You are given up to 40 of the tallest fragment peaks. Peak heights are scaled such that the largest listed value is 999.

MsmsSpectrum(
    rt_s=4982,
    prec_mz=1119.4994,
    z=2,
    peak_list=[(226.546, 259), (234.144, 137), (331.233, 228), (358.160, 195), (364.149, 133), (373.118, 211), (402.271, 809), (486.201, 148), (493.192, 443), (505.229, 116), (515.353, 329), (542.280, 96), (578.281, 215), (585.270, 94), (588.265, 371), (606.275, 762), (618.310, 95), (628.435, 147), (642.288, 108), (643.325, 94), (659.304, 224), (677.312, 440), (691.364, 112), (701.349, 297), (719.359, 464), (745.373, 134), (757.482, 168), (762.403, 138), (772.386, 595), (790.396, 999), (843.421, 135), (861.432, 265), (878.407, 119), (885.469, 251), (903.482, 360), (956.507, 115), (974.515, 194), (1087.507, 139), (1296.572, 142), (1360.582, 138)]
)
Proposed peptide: C[Pyro-carbamidomethyl]TGALVGVHPFGGFNM[Oxidation]SGTDSK (0.35)
Marked peaks: y2 234.144, b4 373.118, b5 486.201, b6 585.270, b7 642.288, y7-CH4SO 677.312, prec-CH4SO^2+ 1087.507, y13 1360.582

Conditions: The sample is from Fervidobacterium pennivorans DSM 9078. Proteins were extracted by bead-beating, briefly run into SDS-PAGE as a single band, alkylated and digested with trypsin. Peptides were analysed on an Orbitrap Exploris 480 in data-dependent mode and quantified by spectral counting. Sample conditions: strain: DSM 9078; genome: CP003260. The digesting enzyme was trypsin. Instrument: Orbitrap Exploris 480.